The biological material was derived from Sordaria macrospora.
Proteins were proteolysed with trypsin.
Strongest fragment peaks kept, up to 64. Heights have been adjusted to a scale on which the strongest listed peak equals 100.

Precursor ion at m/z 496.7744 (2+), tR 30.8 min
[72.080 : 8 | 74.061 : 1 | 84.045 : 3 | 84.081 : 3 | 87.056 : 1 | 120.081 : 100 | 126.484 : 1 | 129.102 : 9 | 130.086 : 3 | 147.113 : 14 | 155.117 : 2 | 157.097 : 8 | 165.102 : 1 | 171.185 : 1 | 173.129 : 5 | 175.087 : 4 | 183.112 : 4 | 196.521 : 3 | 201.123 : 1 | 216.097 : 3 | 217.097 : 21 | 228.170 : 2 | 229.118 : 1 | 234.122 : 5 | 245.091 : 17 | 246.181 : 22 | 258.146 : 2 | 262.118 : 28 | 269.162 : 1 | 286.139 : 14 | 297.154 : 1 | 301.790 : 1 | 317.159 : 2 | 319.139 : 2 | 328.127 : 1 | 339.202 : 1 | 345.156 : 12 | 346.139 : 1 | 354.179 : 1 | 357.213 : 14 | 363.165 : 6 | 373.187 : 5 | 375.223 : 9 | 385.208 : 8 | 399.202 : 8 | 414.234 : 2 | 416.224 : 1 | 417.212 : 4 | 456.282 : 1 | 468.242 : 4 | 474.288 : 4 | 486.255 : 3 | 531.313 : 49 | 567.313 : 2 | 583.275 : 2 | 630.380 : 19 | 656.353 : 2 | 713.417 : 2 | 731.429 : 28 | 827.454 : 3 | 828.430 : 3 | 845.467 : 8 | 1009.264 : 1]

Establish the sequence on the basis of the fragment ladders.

Precursor m/z 496.7744, charge 2+, neutral mass 991.534 Da.

y ions: C-terminus first, starting mass water plus a proton (19.018):
y1 147.113: +128.095 = K
y2 246.181: +99.068 = V
y3 375.223: +129.042 = E
y4 474.288: +99.065 = V
y5 531.313: +57.025 = G
y6 630.380: +99.067 = V
y7 731.429: +101.049 = T
y8 845.467: +114.038 = N
Going from the last y ion to the whole peptide (MH+): 147.07 = F

b series, N-terminal residue first, counted from a proton (1.007):
b2 262.118: +261.111 = a gap that fits F + N (order open)
b3 363.165: +101.047 = T

Sequence matched: FNTVGVEVK (theoretical mass 991.534 Da).

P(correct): 0.99
Ions assigned:
147.113,y1 +K
246.181,y2 +V
375.223,y3 +E
474.288,y4 +V
531.313,y5 +G
630.380,y6 +V
731.429,y7 +T
845.467,y8 +N
262.118,b2 +FN
363.165,b3 +T
129.102,y1-H2O
130.086,y1-NH3
228.170,y2-H2O
357.213,y3-H2O
456.282,y4-H2O
713.417,y7-H2O
827.454,y8-H2O
414.234,y8-H2O^2
245.091,b2-NH3
345.156,b3-H2O
346.139,b3-NH3
828.430,b8-H2O
234.122,a2
157.097,int(VG)
173.129,int(TV-CO)
183.112,int(TV-H2O)
201.123,int(TV)
216.097,int(NT)
229.118,int(VE)
258.146,int(TVG)
286.139,int(GVE)
385.208,int(VGVE)
72.080,imm(V)
74.061,imm(T)
84.045,imm(E-H2O)
84.081,imm(K-NH3)
87.056,imm(N)
120.081,imm(F)